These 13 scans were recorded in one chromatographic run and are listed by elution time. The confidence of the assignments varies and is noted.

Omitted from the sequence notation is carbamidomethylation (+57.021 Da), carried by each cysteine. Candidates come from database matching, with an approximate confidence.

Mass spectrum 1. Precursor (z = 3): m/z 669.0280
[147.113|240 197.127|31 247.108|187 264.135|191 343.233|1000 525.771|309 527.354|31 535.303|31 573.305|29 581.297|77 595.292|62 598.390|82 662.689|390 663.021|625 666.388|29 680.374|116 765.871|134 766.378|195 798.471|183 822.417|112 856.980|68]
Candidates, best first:
#1 QYADKTKEELAEAAIPVK picked at isotope +1 | 0.45
#2 QYADKTKEELEAAAIPVK picked at isotope +1 | 0.45
More than one peptide fits the precursor and some of the fragments.
Fragment matches, taking the likeliest candidate:
147.113  y1
343.233  y3
527.354  y5
598.390  y6
798.471  y8
856.980  y16 2+
595.292  b10-NH3 2+
765.871  b14-H2O 2+
822.417  b15-H2O 2+
264.135  a2
662.689  precursor-H2O 3+
663.021  precursor-NH3 3+
197.127  int(PV)
766.378  b14-H2O 2+ isotope

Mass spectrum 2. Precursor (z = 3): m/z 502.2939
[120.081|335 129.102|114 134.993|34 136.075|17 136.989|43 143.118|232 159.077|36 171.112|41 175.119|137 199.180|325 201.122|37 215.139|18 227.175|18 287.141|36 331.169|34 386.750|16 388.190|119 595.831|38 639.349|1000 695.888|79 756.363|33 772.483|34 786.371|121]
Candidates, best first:
#1 LISSALLRPYSQR picked at isotope +1 | 0.85
#2 another sequence or form | 0.15
Formula: C67H114N20O19
Cleavages seen: 4 of 12
Order not fixed by the main ion series: S4-Q12
Fragment matches:
175.119  y1
595.831  y10 2+
639.349  y11 2+
695.888  y12 2+
227.175  b2
199.180  a2
159.077  int(SA)
201.122  int(IS)
136.075  Imm-Y

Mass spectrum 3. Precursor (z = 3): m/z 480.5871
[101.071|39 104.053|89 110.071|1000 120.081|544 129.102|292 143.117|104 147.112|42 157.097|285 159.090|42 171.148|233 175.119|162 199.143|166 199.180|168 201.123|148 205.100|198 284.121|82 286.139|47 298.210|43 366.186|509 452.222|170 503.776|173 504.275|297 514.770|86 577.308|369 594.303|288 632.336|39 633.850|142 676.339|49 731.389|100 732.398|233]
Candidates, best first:
#1 GDLFLRGFDGSVR picked at isotope +1 | 0.90
Formula: C64H99N19O19
Cleavages seen: 4 of 12
Order not fixed by the main ion series: G1-D2, L5-V12
Fragment matches:
175.119  y1
503.776  y9 2+
577.308  y10 2+
633.850  y11 2+
286.139  b3
120.081  Imm-F
504.275  y9 2+ isotope

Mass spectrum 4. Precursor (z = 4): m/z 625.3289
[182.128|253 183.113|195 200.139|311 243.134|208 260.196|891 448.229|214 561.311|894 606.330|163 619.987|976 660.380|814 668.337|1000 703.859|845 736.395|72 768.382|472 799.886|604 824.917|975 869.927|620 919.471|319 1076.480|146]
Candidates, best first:
#1 RAGYIVVSSDRGLCGGLNTNLFK picked at isotope +1 | 0.90
Formula: C108H177N33O33S
Cleavages seen: 6 of 22
Order not fixed by the main ion series: R1-Y4, S8-G16, N18-K23
Fragment matches:
736.395  y6
869.927  y16 2+
919.471  y17 2+
448.229  b4
561.311  b5
660.380  b6
824.917  b16 2+

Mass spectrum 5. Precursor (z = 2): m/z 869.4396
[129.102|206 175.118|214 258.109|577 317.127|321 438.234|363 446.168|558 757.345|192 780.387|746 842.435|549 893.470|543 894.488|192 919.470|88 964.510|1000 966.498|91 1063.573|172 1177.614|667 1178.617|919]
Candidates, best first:
#1 GMQEINVALGGDIYQK picked at isotope +2 | 0.99
Formula: C75H122N20O25S
Cleavages seen: 8 of 15
Order not fixed by the main ion series: G1-Q3, G10-I13, Y14-K16
Fragment matches:
438.234  y3
780.387  y7
893.470  y8
964.510  y9
1063.573  y10
1177.614  y11
317.127  b3
446.168  b4
129.102  y1-H2O
258.109  int(QE)
1178.617  y11 isotope

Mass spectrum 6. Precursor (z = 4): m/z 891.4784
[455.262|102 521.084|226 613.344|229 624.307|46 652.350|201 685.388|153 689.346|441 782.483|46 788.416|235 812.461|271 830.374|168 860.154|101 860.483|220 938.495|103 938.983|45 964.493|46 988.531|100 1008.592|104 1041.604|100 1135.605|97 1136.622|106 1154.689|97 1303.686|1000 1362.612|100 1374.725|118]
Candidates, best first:
#1 AQVTLKGNPVQVNGNLPQAGAQAPAFSLVGEGLADK picked at isotope +3 | 0.65
#2 AQVTLKGNPVQVN(+0.98)GNLPQAGAQAPAFSLVGEGLADK picked at isotope +2 | 0.15
#3 another sequence or form | 0.20
Either deamidation, or the instrument picked a heavier isotope.
Fragment matches, taking the likeliest candidate:
689.346  y7
788.416  y8
988.531  y10
1135.605  y11
1303.686  y13
652.350  y13 2+
1374.725  y14
812.461  b8
455.262  b9 2+
1008.592  b10

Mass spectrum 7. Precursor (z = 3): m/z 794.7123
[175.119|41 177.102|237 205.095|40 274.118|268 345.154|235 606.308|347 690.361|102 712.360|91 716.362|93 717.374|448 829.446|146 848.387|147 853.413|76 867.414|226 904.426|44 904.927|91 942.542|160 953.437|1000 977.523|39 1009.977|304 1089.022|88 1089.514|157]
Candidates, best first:
#1 GFSAIGDMYIDGVRDDALYFR picked at isotope +1 | 0.90
Formula: C107H157N27O33S
Cleavages seen: 6 of 20
Order not fixed by the main ion series: G1-F2, S3-A4, G6-D7, M8-D11, G12-F20
Fragment matches:
175.119  y1
606.308  y10 2+
867.414  y14 2+
953.437  y16 2+
1009.977  y17 2+
1089.022  y19 2+
205.095  b2
274.118  b3-H2O
345.154  b4-H2O
177.102  a2

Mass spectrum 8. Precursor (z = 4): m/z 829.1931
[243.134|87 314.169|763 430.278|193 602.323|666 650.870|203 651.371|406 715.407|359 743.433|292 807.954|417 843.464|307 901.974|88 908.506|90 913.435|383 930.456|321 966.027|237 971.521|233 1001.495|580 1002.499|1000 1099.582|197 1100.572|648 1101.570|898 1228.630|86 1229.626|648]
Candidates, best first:
#1 DVVPSVYNALKVEGAETTLEVQQQLGDGVVR | 0.30
#2 DVVPSVYNALKVQGAETTLEVQQQLGDGVVR picked at isotope +1 | 0.15
#3 DVVPNVYSALKVQGAETTLEVQQQLGDGVVR picked at isotope +1 | 0.10
#4 another sequence or form | 0.45
More than one peptide fits the precursor and some of the fragments.
Fragment matches, taking the likeliest candidate:
430.278  y4
602.323  y6
715.407  y7
843.464  y8
971.521  y9
1099.582  y10
314.169  b3

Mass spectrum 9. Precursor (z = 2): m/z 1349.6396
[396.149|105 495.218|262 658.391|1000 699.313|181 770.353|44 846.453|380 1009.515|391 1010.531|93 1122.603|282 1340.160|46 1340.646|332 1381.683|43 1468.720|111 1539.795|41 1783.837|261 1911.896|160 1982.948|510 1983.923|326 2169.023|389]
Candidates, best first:
#1 QGGSSIWAQDEASCVIYGMPMAIVK | 0.85
#2 another sequence or form | 0.15
Formula: C117H184N30O37S3
Cleavages seen: 11 of 24
Order not fixed by the main ion series: Q1-I6, D10-E11, C14-V15, G18-M19, P20-K25
Fragment matches:
658.391  y6
846.453  y8
1009.515  y9
1122.603  y10
1381.683  y12
1468.720  y13
1539.795  y14
1783.837  y16
1911.896  y17
1982.948  y18
2169.023  y19
699.313  b7-NH3
770.353  b8-NH3
1340.646  precursor-H2O 2+

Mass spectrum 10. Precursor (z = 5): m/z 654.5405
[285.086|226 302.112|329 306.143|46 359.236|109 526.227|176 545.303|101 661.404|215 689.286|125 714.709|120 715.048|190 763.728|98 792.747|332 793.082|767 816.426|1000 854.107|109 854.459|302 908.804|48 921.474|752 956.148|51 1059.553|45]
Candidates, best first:
#1 WDVAAYIASFTAKPEAGKGDKTWNLADLAR picked at isotope +3 | 0.85
#2 another sequence or form | 0.15
Formula: C149H225N39O44
Cleavages seen: 10 of 29
Order not fixed by the main ion series: W1-D2, V3-Y6, T11-K13, P14-K21, T22-L25, A26-D27, L28-R30
Fragment matches:
359.236  y3
545.303  y5
1059.553  y9
921.474  y17 2+
714.709  y20 3+
763.728  y21 3+
792.747  y22 3+
816.426  y23 3+
854.107  y24 3+
302.112  b2
306.143  int(AAY)
715.048  y20 3+ isotope
793.082  y22 3+ isotope

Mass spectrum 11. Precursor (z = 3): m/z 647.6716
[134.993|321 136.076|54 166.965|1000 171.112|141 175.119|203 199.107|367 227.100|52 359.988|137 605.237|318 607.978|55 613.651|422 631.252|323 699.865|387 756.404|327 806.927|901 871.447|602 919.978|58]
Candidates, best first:
#1 TPETICYEIFREILR picked at isotope +1 | 0.90
Formula: C87H138N22O26S
Cleavages seen: 6 of 14
Order not fixed by the main ion series: C6-L14
Fragment matches:
175.119  y1
699.865  y10 2+
756.404  y11 2+
806.927  y12 2+
871.447  y13 2+
919.978  y14 2+
613.651  y14 3+
199.107  b2
171.112  a2
136.076  Imm-Y

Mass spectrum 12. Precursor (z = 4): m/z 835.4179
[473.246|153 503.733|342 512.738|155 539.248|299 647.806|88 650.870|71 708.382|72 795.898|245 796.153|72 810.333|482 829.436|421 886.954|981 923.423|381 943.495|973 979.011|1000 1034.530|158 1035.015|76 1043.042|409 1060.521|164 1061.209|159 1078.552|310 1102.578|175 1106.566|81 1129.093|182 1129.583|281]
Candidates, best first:
#1 GTPPDQDWALTAQALDELDLDKELERLER picked at isotope +1 | 0.85
#2 another sequence or form | 0.15
Formula: C144H229N39O52
Cleavages seen: 10 of 28
Order not fixed by the main ion series: G1-T2, P3-L10, E17-L18, L20-R29
Fragment matches:
650.870  y10 2+
708.382  y11 2+
829.436  y13 2+
886.954  y14 2+
943.495  y15 2+
979.011  y16 2+
1043.042  y17 2+
1078.552  y18 2+
1129.093  y19 2+
1060.521  y27 3+
1034.530  y17-NH3 2+

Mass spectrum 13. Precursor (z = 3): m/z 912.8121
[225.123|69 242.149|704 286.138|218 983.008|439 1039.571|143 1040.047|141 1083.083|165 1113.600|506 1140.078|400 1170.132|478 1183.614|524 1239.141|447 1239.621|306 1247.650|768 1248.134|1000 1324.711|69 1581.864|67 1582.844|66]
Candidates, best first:
#1 IQQSNSIEETLFVLTTLGDDRTVR picked at isotope +1 | 0.65
#2 LQQSNSIEETLFVLTTLGDDRTVR picked at isotope +1 | 0.25
I/L variants: identical fragment masses.
Fragment matches, taking the likeliest candidate:
983.008  y17 2+
1039.571  y18 2+
1083.083  y19 2+
1140.078  y20 2+
1183.614  y21 2+
1247.650  y22 2+
242.149  b2
1239.141  y22-NH3 2+
225.123  b2-NH3
286.138  int(LGD)

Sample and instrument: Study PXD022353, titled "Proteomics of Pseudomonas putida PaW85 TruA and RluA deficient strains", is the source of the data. The biological source of the sample is Pseudomonas putida KT2440. The sample: strain: PaW85 (KT2440 isogenic); material: whole cells; genotype: rluA deletion; medium: M9 glucose + casamino acids; time: mid-log phase. For digestion, trypsin was used. The mass spectrometer was LTQ Orbitrap XL.